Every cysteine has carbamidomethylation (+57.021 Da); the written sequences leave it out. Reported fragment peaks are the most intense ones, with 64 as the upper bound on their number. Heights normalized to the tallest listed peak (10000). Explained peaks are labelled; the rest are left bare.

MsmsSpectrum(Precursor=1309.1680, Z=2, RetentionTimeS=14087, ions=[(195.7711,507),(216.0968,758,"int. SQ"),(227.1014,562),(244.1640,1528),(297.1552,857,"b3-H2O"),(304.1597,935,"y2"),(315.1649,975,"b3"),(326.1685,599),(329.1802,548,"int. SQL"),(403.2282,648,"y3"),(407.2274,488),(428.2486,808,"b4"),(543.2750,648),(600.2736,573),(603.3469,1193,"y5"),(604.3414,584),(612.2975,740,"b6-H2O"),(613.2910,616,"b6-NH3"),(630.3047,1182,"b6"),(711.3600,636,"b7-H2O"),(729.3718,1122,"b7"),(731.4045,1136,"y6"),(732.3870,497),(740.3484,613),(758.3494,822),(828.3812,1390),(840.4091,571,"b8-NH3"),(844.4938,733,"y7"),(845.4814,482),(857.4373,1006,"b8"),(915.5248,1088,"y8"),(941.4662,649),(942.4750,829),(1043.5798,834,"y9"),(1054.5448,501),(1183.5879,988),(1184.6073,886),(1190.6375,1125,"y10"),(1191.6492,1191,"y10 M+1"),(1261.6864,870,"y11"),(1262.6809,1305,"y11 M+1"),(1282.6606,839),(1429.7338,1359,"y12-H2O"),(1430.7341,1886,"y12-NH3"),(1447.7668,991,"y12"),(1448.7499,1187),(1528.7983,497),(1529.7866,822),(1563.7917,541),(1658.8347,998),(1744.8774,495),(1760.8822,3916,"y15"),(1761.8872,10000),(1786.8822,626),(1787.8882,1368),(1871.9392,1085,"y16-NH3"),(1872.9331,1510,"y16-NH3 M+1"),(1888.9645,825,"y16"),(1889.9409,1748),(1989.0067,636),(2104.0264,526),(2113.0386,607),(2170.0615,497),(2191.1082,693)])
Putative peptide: VSQLSDVQPTDWAFQALQSLVER [99%]
Modifications: none
Formula: C116H181N31O38
Theoretical neutral mass: 2616.3184 Da
Error: +1.2 ppm

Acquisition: The digest was prepared with trypsin. The spectra come from Q Exactive, and fragmentation was by HCD.